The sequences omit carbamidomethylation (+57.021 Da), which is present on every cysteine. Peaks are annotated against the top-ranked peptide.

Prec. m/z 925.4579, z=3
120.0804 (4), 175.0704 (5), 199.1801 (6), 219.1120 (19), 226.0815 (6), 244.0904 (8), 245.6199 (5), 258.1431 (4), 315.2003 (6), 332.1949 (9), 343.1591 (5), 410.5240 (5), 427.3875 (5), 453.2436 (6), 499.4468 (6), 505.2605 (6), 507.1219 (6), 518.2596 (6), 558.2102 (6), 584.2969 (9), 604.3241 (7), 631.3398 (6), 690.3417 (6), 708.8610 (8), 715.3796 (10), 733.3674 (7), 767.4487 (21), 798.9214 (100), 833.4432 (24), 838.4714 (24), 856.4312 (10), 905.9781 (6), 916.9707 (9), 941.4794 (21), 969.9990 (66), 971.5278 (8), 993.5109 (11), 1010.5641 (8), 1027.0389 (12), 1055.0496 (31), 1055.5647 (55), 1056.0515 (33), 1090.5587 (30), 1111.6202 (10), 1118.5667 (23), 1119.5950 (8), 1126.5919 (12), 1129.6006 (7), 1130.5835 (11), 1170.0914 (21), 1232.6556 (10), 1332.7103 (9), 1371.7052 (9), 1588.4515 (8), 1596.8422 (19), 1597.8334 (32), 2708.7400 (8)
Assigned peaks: 505.26 y4, 604.32 y5 +V, 733.37 y6 +E, 993.51 y8 +FI, 1130.58 y9 +H, 1371.71 y11 +LQ, 1596.84 y13 +PQ, 798.92 y13++, 856.43 y14++ +D, 905.98 y15++ +V, 941.48 y16++ +A, 970.00 y17++ +G, 1055.05 y19++ +GL, 1090.56 y20++ +A, 175.07 b2 +SS, 258.14 y2-NH3, 244.09 b3-H2O, 343.16 int. GAVD, 120.08 F immonium, 1597.83 y13 M+1
Candidate: SSSSSSAAGLGAVDPQLQHFIEVETQK selected as M+1
How sure: high
Other contenders: n/a
Mods: none | Monoisotopic mass: 2772.3566 Da | Intensity explained: 47% | Source protein: Mitochondrial import inner membrane translocase subunit Tim8 A (TIMM8A, O60220) | Position in protein: 3-29

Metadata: Sample source (organism): Homo sapiens. Fragmentation = HCD.